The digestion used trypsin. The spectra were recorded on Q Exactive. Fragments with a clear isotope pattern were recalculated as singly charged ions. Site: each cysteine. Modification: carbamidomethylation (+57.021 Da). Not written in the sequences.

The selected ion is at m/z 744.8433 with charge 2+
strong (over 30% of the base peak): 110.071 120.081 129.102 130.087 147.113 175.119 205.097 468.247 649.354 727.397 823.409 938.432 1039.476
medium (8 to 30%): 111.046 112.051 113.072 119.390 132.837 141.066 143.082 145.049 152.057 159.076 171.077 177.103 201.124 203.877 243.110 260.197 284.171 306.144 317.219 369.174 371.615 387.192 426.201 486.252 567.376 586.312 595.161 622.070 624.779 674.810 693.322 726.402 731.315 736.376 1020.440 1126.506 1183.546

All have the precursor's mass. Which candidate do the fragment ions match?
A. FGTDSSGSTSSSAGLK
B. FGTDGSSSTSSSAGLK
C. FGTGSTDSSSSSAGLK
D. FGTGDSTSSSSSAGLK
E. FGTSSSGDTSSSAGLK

Candidate C. Compare the matched b and y ions: 7 for A, 7 for B, 12 for C, 10 for D and 7 for E.

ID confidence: near certain, 99%
Assignments:
| m/z | ion |
|---|---|
| 147.113 | y1 |
| 260.197 | y2 |
| 317.219 | y3 |
| 649.354 | y7 |
| 736.376 | y8 |
| 823.409 | y9 |
| 938.432 | y10 |
| 1039.476 | y11 |
| 1126.506 | y12 |
| 1183.546 | y13 |
| 205.097 | b2 |
| 306.144 | b3 |
| 129.102 | y1-H2O |
| 130.087 | y1-NH3 |
| 177.103 | a2 |
| 141.066 | int GT-H2O |
| 159.076 | int GT |
| 120.081 | immonium F |